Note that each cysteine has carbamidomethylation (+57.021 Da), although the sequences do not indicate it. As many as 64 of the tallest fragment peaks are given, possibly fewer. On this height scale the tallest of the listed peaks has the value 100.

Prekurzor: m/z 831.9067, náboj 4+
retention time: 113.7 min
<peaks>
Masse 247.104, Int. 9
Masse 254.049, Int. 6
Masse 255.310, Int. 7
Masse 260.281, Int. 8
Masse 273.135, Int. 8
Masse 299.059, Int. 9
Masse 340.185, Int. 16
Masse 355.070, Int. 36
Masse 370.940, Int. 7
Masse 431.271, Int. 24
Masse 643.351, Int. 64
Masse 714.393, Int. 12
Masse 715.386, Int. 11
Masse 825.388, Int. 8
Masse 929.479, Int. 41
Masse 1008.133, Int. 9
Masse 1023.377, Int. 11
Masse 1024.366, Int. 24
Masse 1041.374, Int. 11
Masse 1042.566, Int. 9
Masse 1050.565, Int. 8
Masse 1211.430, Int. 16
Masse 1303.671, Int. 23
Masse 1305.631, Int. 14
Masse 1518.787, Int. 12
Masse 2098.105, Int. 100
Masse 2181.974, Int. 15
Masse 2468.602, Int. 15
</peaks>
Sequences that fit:
1. QYYDNDQNWPELLQTLFNLSQAPDAGKR [very likely, 90%]
Elemental formula: C148H218N40O48
Precursor mass error: +3.9 ppm
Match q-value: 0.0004
Protein match: Importin N-terminal domain-containing protein (SMACR_03526, A0A8S9A677)
Organism: Sordaria macrospora
Measured neutral mass: 3323.598 Da
Peak assignments: 340.19 int. PEL, 431.27 y4+, 643.35 y6+, 714.39 y7+, 929.48 y9+, 1023.38 b8-H2O+, 1024.37 b8-NH3+, 1041.37 b8+, 1042.57 y10+, 1303.67 y12+, 2098.11 y19+

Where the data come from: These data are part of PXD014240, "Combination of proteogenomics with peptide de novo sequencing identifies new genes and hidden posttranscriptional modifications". The analysed material came from Sordaria macrospora. Sample details: strain: R19027 (wild type); genotype: wild type; genome: PRJNA391581; material: mycelium; time: 7 days; medium: BMM liquid medium; method: trypsin digestion, pH 8. The proteins had been digested by trypsin.